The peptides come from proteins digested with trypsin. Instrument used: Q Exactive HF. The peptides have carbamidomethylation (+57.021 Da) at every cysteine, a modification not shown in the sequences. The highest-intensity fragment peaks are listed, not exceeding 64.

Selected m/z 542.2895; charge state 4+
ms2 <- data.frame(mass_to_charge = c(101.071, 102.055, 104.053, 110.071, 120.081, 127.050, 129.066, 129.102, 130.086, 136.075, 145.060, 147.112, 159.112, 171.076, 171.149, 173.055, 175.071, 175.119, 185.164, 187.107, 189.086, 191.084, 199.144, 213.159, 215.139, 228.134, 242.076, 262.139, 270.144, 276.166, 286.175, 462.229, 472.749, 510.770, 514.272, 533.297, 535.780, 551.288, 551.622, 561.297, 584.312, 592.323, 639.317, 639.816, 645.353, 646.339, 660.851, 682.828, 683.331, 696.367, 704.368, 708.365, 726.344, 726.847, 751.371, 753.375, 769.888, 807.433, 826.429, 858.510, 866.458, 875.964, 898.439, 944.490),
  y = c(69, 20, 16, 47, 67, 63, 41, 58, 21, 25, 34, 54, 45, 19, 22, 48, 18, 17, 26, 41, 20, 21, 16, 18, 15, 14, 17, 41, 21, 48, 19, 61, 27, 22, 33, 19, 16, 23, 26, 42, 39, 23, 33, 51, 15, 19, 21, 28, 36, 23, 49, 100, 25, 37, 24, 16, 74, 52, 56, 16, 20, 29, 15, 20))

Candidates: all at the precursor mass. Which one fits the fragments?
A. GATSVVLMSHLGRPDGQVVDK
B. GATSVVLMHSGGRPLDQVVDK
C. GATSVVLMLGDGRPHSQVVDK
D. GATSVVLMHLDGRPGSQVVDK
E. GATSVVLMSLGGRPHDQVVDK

It is A, GATSVVLMSHLGRPDGQVVDK. b and y ions that find a matching peak: 14 for A, 11 for B, 11 for C, 10 for D and 11 for E.

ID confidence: very strong, 99%
Fragment ions: 147.112 y1 +K | 262.139 y2 +D | 645.353 y6 | 535.780 y10 2+ | 592.323 y11 2+ +L | 660.851 y12 2+ +H | 704.368 y13 2+ +S | 769.888 y14 2+ +M | 826.429 y15 2+ +L | 551.288 y15 3+ | 875.964 y16 2+ +V | 584.312 y16 3+ | 646.339 y18 3+ +SV | 129.066 b2 +GA | 129.102 y1-H2O | 130.086 y1-NH3 | 944.490 b19-NH3 2+ | 101.071 a2 | 286.175 SVV internal | 104.053 imm(M) | 110.071 imm(H) | 551.622 y15 3+ iso1
Another precursor seems to contribute: GDSSGFEHVFVGETR [z=3] - 173.055 b2 | 175.119 y1 | 276.166 y2 | 462.229 y4 | 561.297 y5 | 708.365 y6 | 807.433 y7